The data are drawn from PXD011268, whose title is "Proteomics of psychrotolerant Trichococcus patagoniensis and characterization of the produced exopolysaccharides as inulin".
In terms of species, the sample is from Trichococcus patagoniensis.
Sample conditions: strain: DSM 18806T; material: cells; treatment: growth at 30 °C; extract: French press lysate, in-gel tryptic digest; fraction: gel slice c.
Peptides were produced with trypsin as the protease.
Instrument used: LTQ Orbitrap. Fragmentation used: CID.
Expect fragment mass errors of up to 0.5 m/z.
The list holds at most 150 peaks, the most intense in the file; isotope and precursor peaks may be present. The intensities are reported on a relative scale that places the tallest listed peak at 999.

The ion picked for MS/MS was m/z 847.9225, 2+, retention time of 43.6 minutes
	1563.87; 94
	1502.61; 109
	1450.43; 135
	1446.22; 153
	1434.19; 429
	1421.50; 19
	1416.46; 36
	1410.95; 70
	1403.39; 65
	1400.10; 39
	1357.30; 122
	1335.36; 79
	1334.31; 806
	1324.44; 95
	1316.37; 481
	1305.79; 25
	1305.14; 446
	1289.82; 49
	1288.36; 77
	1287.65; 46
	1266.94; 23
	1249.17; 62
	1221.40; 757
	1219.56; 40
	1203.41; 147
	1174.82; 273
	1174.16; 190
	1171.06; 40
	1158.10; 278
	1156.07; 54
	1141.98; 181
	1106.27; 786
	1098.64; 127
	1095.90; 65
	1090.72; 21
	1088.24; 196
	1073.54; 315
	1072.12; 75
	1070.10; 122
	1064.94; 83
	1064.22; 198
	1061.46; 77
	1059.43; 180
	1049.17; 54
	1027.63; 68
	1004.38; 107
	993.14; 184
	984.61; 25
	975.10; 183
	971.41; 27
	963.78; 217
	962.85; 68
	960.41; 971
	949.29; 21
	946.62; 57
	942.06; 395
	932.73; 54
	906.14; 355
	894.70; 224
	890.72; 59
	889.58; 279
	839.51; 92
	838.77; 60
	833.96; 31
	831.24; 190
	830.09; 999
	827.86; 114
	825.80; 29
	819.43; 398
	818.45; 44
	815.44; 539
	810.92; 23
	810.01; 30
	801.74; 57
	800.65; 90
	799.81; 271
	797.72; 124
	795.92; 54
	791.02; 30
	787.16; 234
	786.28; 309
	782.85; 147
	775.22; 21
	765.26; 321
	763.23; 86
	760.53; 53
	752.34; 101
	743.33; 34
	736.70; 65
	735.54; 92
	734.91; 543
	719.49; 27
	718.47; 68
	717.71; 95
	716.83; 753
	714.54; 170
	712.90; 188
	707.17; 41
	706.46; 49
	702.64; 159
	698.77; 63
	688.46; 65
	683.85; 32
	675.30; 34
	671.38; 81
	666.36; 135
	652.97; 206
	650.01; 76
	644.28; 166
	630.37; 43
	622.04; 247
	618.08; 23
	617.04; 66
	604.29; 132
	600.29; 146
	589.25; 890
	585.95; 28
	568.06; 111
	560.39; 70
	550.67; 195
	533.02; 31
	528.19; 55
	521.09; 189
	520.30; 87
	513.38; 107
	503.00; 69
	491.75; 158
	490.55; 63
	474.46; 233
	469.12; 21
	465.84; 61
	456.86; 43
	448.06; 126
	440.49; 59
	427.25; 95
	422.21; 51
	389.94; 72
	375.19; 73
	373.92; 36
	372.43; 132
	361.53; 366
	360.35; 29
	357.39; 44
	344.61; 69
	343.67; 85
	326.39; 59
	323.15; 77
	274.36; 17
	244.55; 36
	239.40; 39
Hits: {"MLEM[+15.9949]TIEELDLSVR": 0.55, "M[+15.9949]LEMTIEELDLSVR": 0.45}
Source protein: DNA-directed RNA polymerase subunit alpha (rpoA, A0A2T5IP77)
Residues: 248-261
Species: Trichococcus patagoniensis
Assigned peaks for the leading candidate:
  589.25 y5
  960.41 y8
  1073.54 y9
  1450.43 y12
  1563.87 y13
  521.09 b4
  622.04 b5
  993.14 b8
  1106.27 b9
  1221.40 b10
  1334.31 b11
  1421.50 b12
  503.00 b4-18
  604.29 b5-18
  1203.41 b10-18
  1502.61 b13-18
  707.17 a6
  1335.36 b11 isotope